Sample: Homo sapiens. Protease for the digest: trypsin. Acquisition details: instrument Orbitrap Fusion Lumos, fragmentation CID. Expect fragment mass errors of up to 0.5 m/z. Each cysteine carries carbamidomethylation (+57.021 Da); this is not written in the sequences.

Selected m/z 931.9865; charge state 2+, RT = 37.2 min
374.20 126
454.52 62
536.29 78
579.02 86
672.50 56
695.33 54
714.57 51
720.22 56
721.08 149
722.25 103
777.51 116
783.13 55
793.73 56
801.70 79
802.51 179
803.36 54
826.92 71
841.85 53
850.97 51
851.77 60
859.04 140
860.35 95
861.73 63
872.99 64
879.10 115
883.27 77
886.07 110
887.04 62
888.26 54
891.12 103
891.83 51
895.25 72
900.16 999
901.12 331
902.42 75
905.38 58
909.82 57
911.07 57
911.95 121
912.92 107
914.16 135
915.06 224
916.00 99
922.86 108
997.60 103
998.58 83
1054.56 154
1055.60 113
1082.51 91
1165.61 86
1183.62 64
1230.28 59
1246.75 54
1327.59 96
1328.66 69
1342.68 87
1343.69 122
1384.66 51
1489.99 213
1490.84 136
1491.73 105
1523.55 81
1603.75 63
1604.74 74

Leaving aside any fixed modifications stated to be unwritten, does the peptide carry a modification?
Yes, the following: oxidation on M1.

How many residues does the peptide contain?
It has 16 residues.

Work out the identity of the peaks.
b3 at 374.20, y4 at 536.29, b8-18 at 905.38, p-18(2+) at 922.86, y9 at 997.60, y9 isotope at 998.58, y10 at 1054.56, y10 isotope at 1055.60, y11-17 at 1165.61, b12 at 1327.59, b12 isotope at 1328.66, y12 at 1342.68, b14 at 1603.75, b14 isotope at 1604.74

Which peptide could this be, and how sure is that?
1) M[Oxidation]LIFCQGGPGHLYLLK (99%)

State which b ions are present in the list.
b3, b12 and b14.

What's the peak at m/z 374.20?
m/z 374.20: b3, the first 3 residues (MLI), charge 1+.

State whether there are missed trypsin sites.
It has none.

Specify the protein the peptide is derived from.
NMDA receptor synaptonuclear signaling and neuronal migration factor (NSMF, Q6X4W1), residues 407 to 422.